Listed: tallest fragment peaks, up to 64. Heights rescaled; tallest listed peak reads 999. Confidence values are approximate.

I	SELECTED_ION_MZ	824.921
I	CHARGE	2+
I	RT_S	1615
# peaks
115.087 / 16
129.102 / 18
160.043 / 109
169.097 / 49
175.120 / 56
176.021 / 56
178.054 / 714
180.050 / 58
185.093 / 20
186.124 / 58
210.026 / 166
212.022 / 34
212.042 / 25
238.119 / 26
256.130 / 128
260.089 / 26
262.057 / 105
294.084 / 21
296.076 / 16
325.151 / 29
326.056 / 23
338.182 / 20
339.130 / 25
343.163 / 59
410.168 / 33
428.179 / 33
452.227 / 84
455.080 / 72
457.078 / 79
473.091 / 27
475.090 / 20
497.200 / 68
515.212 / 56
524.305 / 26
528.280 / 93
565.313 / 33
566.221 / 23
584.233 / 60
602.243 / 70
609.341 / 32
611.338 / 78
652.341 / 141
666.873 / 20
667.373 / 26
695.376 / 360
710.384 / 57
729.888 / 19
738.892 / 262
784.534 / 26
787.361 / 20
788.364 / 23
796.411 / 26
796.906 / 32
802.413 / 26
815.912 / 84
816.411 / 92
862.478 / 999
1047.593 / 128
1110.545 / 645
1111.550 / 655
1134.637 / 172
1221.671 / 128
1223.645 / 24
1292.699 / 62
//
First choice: GDSPASSK[Carbamidomethyl]PISINYR [highly likely, 90%]
Modifications: carbamidomethylation on K8
Chemical formula: C70H113N21O25
Calculated mass: 1647.8216 Da
Bonds covered: 13 of 14
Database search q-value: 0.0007
Neutral mass: 1647.827 Da
Marked peaks:
862.478  y7
695.376  y12^2
738.892  y13^2
1134.637  y9
652.341  y5
256.130  SPA internal
1047.593  y8
1221.671  y10
528.280  PASSK[Carbamidomethyl] internal
816.411  precursor-17^2
452.227  y3
815.912  precursor-18^2
611.338  y10^2
602.243  b7
497.200  b6-18
1292.699  y11
584.233  b7-18
343.163  SPAS internal
515.212  b6
175.120  y1
169.097  PA internal
428.179  b5
565.313  y4
410.168  b5-18
796.906  y14^2+i
796.411  y14^2
260.089  b3
238.119  SPA-18 internal
524.305  y8^2
339.130  b4-18
185.093  SP internal
338.182  y2
787.361  b8
729.888  y13-18^2

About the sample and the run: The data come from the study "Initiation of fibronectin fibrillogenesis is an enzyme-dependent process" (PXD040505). Biological source: Homo sapiens. Cleaved with trypsin. Precursor fragmentation: HCD.